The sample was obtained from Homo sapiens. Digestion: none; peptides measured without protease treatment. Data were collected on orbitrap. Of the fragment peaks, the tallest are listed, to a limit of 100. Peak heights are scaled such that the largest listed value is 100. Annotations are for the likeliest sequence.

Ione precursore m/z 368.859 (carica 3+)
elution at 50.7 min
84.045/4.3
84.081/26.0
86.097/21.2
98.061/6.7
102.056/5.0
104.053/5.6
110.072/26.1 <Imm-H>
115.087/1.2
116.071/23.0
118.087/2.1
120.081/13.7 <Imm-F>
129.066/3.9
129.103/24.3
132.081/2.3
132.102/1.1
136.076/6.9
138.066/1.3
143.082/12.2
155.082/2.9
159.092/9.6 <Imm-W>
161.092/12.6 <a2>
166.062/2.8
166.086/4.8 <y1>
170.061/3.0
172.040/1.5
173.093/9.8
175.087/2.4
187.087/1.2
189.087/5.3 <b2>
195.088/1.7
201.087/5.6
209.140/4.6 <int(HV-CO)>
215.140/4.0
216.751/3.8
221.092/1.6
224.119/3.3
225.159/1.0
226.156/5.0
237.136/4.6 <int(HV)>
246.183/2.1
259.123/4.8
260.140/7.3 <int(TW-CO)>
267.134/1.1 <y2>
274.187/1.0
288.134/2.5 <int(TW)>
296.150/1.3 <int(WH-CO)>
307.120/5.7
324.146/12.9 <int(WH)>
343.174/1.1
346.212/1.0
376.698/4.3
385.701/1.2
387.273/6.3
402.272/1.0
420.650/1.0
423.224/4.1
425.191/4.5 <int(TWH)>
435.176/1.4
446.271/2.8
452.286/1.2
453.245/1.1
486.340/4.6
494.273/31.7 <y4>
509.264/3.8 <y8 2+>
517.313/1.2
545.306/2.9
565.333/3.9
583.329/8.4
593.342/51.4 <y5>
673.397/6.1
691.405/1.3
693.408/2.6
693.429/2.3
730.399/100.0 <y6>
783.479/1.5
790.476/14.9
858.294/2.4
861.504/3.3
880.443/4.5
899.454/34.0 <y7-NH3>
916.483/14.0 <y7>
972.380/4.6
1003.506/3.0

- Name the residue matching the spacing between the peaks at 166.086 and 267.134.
  The spacing comes out at 101.048. That corresponds to threonine (T), residue mass 101.048.

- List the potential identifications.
  STWHVARTF (0.99)

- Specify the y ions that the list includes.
  y1, y2, y4, y5, y6, y7 and y8.

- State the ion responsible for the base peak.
  mz=730.399; ion=y6; description=the last 6 residues (HVARTF), charge 1+

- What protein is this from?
  Equilibrative nucleobase transporter 1 (SLC43A3, Q8NBI5), residues 197 to 205.

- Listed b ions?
  b2.